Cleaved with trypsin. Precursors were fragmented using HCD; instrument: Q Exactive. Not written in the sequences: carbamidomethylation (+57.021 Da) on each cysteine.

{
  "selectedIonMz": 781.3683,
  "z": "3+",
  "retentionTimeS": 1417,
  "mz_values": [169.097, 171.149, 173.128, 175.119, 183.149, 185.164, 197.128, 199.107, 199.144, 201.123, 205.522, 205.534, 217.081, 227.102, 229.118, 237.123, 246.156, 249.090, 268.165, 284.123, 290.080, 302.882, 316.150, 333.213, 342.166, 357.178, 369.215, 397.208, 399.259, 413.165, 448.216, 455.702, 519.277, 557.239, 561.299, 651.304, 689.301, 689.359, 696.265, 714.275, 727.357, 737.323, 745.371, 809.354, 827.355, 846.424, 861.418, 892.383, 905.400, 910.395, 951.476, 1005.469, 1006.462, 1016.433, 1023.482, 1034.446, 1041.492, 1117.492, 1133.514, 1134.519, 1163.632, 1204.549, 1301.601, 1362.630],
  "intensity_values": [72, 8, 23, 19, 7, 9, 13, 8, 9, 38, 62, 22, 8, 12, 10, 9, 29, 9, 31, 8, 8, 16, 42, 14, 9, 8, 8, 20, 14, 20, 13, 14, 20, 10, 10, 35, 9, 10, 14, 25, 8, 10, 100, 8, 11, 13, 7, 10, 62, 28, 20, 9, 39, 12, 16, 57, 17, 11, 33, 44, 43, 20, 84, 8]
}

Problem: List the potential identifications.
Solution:
1) YTM[Oxidation]SSQLTLPAVECPEGESVK: 99%

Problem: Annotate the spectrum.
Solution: 745.371 y7 | 1301.601 y12 | 169.097 internal PA | 905.400 y8 | 1034.446 y9 | 1134.519 y10+i | 316.150 y6-17^2 | 201.123 internal VE-28 | 651.304 y12^2 | 1133.514 y10 | 268.165 internal PAV | 910.395 b8-18 | 714.275 b6 | 1204.549 y11 | 397.208 internal PAVE | 413.165 internal PEGE | 519.277 y5 | 1041.492 b9 | 1023.482 b9-18 | 696.265 b6-18 | 333.213 y3 | 1016.433 y9-18 | 227.102 internal PE | 827.355 b7 | 557.239 internal PAVEC | 229.118 internal VE | 237.123 a2 | 249.090 internal TM[Oxidation] | 727.357 y7-18 | 290.080 internal EC | 199.107 internal PE-28 | 217.081 internal ES | 284.123 internal PEG | 809.354 b7-18

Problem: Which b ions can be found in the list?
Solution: b6, b7 and b9.

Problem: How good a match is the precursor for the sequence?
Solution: The theoretical value, m/z 781.3679, yields a relative error of +0.6 ppm.

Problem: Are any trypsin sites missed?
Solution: Missed cleavages: none.